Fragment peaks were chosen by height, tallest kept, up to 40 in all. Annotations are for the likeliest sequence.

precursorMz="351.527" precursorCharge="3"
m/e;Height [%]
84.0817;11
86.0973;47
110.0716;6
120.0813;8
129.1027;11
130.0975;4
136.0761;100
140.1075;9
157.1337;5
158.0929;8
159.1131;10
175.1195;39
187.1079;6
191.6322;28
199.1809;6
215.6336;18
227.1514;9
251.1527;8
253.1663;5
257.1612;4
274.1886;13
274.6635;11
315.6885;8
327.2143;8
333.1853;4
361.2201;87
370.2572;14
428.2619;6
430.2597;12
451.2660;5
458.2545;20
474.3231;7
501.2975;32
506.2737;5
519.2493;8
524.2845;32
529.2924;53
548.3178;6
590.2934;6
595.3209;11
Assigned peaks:
175.12  y1
274.19  y2
361.22  y3
524.28  y4
595.32  y5
327.21  b3
458.25  b4
529.29  b5
158.09  y1-NH3
257.16  y2-NH3
506.27  y4-H2O
253.17  b2-NH3
430.26  a4
501.30  a5
159.11  int SV-CO
187.11  int SV
86.10  immonium L/I
136.08  immonium Y
Interpretation: IRGMAYSVR (prob. 99%)
Elemental formula: C45H77N15O12S; Monoisotopic mass: 1051.5597 Da; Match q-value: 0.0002; Protein match: RNA 3'-terminal phosphate cyclase-like protein (RCL1, Q9Y2P8); Protein positions: 191-199; Organism: Homo sapiens; Measured neutral mass: 1051.559 Da; Residues the ladder does not order: I1-G3

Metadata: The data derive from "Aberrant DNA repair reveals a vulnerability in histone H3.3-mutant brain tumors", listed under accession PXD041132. The biological material was derived from Homo sapiens. For digestion, trypsin was used. Mass spectrometer: Q Exactive HF. Fragmentation method: HCD.